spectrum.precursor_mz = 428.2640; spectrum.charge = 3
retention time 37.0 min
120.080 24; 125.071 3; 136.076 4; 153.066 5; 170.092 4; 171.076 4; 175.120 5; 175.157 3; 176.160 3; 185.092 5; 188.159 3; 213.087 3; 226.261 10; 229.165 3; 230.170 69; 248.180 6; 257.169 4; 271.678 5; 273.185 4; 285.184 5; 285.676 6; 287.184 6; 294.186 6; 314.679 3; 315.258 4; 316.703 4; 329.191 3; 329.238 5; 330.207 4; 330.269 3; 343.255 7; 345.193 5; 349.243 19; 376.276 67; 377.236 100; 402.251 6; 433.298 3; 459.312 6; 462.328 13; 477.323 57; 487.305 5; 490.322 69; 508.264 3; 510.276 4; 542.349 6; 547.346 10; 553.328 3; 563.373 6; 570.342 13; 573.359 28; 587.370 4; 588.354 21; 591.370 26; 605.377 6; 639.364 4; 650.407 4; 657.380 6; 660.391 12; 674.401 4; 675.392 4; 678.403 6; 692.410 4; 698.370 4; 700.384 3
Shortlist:
  (tmt)-FLTSQTK(tmt) (near certain, 99%)
Elemental formula: C53[13C]8H101N11[15N]2O16
Theoretical neutral mass: 1281.7698 Da
Bonds covered: 6 of 6
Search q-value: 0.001
Protein match: Leucine-rich repeat-containing protein 47 (LRRC47, Q8N1G4)
Observed mass: 1281.770 Da
Order not shown by the fragments: none
Annotation: y1 = 376.276, y2 = 477.323, y3 = 605.377, y4 = 692.410, b1 = 377.236, b2 = 490.322, b3 = 591.370, b4 = 678.403, y2-H2O = 459.312, y3-H2O = 587.370, y3-NH3 = 588.354, y3-H2O²⁺ = 294.186, y4-H2O = 674.401, y4-NH3 = 675.392, b3-H2O = 573.359, b4-H2O = 660.391, a1 = 349.243, a2 = 462.328, a3 = 563.373, a4 = 650.407, immonium F = 120.080, whole tag = 230.170

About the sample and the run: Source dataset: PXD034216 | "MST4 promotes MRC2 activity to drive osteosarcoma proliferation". This one is from Homo sapiens. Sample details: strain: SaOS-2; material: osteosarcoma cells; tmt mix: MST4 overexpression and empty vector control, three replicates each. Protease: trypsin. Data were collected with HCD fragmentation on Orbitrap Fusion.